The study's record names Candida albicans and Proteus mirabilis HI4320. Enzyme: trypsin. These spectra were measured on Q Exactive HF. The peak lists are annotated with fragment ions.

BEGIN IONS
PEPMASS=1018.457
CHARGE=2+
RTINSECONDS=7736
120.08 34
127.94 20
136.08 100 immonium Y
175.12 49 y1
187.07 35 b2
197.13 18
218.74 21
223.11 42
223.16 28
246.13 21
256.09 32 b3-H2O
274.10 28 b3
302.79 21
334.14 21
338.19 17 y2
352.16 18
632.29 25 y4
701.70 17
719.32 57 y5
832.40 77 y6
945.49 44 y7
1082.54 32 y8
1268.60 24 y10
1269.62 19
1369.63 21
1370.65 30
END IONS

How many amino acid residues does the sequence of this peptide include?
Length: 17 residues.

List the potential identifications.
ADSYTETGEHILSYMYR [firm, 99%]